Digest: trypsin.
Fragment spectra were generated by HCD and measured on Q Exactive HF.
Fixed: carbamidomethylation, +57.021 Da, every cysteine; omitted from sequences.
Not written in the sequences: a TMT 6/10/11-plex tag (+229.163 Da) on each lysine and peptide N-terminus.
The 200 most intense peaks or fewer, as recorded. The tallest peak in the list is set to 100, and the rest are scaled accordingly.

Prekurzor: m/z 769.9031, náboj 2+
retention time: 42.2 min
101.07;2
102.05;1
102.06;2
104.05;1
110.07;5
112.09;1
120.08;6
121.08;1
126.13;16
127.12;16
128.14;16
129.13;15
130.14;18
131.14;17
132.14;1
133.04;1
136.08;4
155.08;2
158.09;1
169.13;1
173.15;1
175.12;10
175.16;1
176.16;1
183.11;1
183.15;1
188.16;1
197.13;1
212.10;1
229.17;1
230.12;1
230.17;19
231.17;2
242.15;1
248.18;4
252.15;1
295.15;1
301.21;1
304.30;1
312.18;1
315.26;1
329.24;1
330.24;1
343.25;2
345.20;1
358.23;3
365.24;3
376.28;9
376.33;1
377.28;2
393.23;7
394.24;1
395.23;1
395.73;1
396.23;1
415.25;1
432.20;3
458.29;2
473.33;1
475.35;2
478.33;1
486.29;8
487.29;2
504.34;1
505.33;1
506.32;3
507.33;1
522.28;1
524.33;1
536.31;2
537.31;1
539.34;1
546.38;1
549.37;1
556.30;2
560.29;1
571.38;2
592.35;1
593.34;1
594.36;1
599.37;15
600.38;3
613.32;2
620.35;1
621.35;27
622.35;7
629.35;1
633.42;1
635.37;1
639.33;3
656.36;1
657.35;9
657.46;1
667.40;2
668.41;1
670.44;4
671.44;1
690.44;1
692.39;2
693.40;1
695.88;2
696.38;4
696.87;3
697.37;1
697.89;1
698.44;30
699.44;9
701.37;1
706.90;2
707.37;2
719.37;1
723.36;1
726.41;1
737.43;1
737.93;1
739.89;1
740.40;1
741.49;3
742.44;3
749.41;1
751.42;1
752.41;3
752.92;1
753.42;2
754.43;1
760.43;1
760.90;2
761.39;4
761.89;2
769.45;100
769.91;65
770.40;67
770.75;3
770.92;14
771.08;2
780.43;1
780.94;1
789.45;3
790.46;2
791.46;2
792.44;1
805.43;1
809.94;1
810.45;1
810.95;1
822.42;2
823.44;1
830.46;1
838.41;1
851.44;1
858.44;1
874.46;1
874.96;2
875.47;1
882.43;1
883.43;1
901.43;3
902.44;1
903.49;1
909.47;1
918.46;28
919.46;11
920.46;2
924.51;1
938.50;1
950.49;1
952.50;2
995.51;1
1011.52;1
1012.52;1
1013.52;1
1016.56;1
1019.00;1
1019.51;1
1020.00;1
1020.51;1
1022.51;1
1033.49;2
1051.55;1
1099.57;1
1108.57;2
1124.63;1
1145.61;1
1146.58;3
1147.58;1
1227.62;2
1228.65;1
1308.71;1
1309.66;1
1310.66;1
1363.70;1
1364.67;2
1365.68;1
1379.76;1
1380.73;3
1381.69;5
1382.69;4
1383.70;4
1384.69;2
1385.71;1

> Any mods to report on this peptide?
No, nothing to report.

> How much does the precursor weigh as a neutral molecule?
1537.792 Da, found by subtracting 1.00728 from the m/z and multiplying the difference by 2.

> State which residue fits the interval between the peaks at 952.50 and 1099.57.
For a gap of 147.07, the match is phenylalanine (F), with residue mass 147.07.

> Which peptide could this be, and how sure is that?
YLDPSFFQHR (near certain)

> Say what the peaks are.
175.12 y1 +R, 312.18 y2 +H, 918.46 y7, 1033.49 y8 +D, 1146.58 y9 +L, 393.23 b1 +Y, 506.32 b2 +L, 621.35 b3 +D, 805.43 b5 +PS, 952.50 b6 +F, 1099.57 b7 +F, 1227.62 b8 +Q, 1364.67 b9 +H, 158.09 y1-17, 295.15 y2-17, 901.43 y7-17, 365.24 a1, 478.33 a2, 593.34 a3, 924.51 a6, 760.90 parent-18^2+, 761.39 parent-17^2+, 769.91 parent^2+, 101.07 immonium Q, 110.07 immonium H, 112.09 immonium R-17, 120.08 immonium F, 136.08 immonium Y, 230.17 cleaved tag, 126.13 reporter ion, 127.12 reporter ion, 128.14 reporter ion, 129.13 reporter ion, 130.14 reporter ion, 131.14 reporter ion, 121.08 immonium F isotope, 132.14 reporter ion isotope, 231.17 cleaved tag isotope, 394.24 b1 isotope, 507.33 b2 isotope, 622.35 b3 isotope, 761.89 parent-17^2+ isotope, 770.40 parent^2+ isotope, 902.44 y7-17 isotope, 919.46 y7 isotope, 920.46 y7 2nd isotope, 1147.58 y9 isotope, 1365.68 b9 isotope

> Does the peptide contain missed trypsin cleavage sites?
No.

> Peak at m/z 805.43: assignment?
The peak at m/z 805.43 is b5: the first 5 residues (YLDPS), charge 1+.

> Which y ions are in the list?
y1, y2, y7, y8 and y9.

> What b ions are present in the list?
b1, b2, b3, b5, b6, b7, b8 and b9.